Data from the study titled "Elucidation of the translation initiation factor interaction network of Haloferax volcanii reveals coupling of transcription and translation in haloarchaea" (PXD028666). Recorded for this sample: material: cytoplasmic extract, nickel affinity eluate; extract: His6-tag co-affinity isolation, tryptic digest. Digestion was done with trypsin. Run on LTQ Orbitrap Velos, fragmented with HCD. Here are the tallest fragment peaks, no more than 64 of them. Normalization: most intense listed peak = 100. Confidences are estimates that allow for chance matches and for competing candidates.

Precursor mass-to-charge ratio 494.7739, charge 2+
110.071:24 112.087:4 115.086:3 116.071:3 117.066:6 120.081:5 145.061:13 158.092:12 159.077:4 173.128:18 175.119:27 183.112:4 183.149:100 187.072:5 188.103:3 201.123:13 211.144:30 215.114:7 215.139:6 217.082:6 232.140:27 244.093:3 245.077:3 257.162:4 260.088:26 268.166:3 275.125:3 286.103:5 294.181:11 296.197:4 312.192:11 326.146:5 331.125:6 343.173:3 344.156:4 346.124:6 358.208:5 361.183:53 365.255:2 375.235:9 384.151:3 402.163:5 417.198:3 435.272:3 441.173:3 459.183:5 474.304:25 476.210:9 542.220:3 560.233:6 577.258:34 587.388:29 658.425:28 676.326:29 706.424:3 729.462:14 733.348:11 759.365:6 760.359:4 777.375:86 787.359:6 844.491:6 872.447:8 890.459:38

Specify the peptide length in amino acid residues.
Peptide length = 10 residues.

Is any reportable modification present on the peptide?
No modification to report.

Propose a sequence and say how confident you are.
1. SGDAAIVTVR, high

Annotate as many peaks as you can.
175.119 [y1+] | 375.235 [y3+] | 474.304 [y4+] | 587.388 [y5+] | 658.425 [y6+] | 729.462 [y7+] | 844.491 [y8+] | 145.061 [b2+] | 260.088 [b3+] | 331.125 [b4+] | 402.163 [b5+] | 158.092 [y1-NH3+] | 257.162 [y2-NH3+] | 358.208 [y3-NH3+] | 384.151 [b5-H2O+] | 117.066 [a2+] | 244.093 [internal GDA] | 112.087 [imm. R-NH3]